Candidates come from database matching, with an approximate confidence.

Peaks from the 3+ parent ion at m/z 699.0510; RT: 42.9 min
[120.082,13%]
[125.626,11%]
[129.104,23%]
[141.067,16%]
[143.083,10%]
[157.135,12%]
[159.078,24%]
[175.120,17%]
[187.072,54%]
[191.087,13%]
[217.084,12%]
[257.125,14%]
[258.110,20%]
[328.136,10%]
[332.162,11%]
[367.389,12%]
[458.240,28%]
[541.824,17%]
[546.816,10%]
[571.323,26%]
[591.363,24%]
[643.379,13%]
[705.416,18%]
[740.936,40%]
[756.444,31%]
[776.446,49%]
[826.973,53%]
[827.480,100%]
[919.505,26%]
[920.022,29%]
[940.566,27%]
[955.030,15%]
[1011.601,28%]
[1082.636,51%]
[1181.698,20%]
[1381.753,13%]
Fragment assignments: 175.120 = y1 +R | 458.240 = y4 +PAD | 571.323 = y5 +L | 756.444 = y7 +GK | 827.480 = y8 +A | 940.566 = y9 +L | 1011.601 = y10 +A | 1082.636 = y11 +A | 541.824 = y11^2+ | 1181.698 = y12 +V | 591.363 = y12^2+ | 705.416 = y14^2+ +DL | 740.936 = y15^2+ +A | 776.446 = y16^2+ +A | 826.973 = y17^2+ +T | 919.505 = y19^2+ +GQ | 955.030 = y20^2+ +A | 187.072 = b2 +GE | 258.110 = b3 +A | 159.078 = a2 | 143.083 = internal AA | 257.125 = internal AGQ
What it could be:
#1 GEAGQTAADLVAALAGKLPADR, probability 99%
Order taken from the database: G1-E2, G4-Q5, D9-L10, G16-K17, P19-D21

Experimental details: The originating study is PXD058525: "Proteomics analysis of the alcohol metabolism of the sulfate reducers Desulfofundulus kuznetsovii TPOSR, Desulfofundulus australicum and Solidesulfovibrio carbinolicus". Sample conditions: material: cells; genotype: wild type; treatment: electron donor: methanol; dose: 20 mM; medium: sulfate basal medium with cobalt and vitamin B12; time: mid-exponential phase. Digestion was done with trypsin. Instrument used: Orbitrap Exploris 480. Fragmentation used: HCD.